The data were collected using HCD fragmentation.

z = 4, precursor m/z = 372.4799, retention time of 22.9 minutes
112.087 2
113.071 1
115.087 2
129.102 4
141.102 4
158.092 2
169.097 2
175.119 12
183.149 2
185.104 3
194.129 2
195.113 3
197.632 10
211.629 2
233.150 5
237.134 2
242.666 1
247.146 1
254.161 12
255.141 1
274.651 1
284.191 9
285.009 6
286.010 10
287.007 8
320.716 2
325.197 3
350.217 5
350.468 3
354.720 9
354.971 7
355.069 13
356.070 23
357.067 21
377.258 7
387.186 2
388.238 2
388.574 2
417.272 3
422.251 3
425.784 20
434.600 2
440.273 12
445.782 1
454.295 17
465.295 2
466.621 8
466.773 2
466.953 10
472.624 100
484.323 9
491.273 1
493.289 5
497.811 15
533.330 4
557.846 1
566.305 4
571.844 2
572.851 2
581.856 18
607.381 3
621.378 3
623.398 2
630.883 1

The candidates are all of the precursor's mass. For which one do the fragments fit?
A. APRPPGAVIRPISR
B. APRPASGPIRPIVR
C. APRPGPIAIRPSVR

B

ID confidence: 0.99
Ions assigned: 112.087 is Imm-R-NH3 | 141.102 is a2+ | 158.092 is y1-NH3+ | 169.097 is b2+ | 175.119 is y1+ | 211.629 is b4++ | 242.666 is y4++ | 247.146 is b5++ | 254.161 is PR internal | 284.191 is y7+++ | 320.716 is y5++ | 325.197 is b3+ | 354.720 is y13++++ | 354.971 is y13++++ isotope | 377.258 is y6++ | 388.238 is y11+++ | 388.574 is y11+++ isotope | 417.272 is y7-NH3++ | 422.251 is b4+ | 425.784 is y7++ | 440.273 is y12+++ | 445.782 is y8-NH3++ | 454.295 is y8++ | 465.295 is a5+ | 472.624 is y13+++ | 484.323 is y4+ | 493.289 is b5+ | 497.811 is y9++ | 533.330 is y10++ | 566.305 is PRPASG internal | 572.851 is y11-H2O++ | 581.856 is y11++ | 623.398 is y5-NH3+